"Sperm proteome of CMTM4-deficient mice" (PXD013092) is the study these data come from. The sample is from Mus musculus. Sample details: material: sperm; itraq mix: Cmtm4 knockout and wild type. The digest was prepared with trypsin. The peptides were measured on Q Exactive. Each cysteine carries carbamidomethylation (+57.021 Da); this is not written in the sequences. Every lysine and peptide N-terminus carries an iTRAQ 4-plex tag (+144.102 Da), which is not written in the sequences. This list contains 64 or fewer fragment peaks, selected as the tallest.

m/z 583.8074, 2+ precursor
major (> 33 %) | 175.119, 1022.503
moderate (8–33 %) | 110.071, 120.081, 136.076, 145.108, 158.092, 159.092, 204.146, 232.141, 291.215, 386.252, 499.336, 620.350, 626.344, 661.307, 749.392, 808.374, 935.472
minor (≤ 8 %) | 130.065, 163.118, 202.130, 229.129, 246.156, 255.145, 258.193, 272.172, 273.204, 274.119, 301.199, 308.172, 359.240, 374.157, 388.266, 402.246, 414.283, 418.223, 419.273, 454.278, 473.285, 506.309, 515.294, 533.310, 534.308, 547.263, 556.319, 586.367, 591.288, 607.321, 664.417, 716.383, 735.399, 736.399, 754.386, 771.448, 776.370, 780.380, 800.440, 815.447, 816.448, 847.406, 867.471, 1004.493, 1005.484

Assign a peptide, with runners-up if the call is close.
SWENFLAR [99%]

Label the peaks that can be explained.
175.119 (y_1); 246.156 (y_2); 359.240 (y_3); 506.309 (y_4); 620.350 (y_5); 749.392 (y_6); 935.472 (y_7); 232.141 (b_1); 418.223 (b_2); 547.263 (b_3); 661.307 (b_4); 808.374 (b_5); 158.092 (y_1-17); 229.129 (y_2-17); 204.146 (a_1); 780.380 (a_5); 120.081 (imm. F); 159.092 (imm. W); 145.108 (intact tag)

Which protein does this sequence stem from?
Cilia- and flagella-associated protein 69 (Cfap69, Q8BH53), residues 836 to 843.

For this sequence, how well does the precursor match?
By calculation the m/z is 583.8074, which means an error of 0.0 ppm.

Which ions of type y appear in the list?
y1, y2, y3, y4, y5, y6 and y7.